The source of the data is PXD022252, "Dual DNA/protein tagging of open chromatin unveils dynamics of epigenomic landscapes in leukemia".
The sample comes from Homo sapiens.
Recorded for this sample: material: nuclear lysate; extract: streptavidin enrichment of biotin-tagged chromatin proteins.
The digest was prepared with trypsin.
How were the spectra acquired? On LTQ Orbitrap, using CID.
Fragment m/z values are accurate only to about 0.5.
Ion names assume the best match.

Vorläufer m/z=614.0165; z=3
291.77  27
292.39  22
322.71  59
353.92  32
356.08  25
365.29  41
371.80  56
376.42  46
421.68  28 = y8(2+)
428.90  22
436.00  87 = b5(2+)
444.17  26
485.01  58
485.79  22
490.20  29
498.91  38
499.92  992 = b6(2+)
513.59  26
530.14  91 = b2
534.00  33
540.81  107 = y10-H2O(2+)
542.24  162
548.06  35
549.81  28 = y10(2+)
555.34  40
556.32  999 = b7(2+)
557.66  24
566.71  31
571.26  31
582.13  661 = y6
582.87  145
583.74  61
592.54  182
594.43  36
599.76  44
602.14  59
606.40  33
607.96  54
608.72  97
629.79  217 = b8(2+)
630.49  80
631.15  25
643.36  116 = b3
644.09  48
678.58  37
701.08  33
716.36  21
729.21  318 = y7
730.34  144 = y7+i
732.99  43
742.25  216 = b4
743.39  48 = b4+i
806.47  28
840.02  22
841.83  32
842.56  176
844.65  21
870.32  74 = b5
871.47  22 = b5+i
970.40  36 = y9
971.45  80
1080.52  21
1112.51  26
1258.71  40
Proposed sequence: (tmt)-YHLVQQLFPGPGVR (confidence 99%)
Elemental formula: C84[13C]4H135N22[15N]O20
Monoisotopic mass: 1839.0358 Da
Mass error: -4.4 ppm
Explained intensity: 64%
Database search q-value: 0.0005
Protein's organism: Homo sapiens
Stretches of unproven order: Y1-H2, P9-R14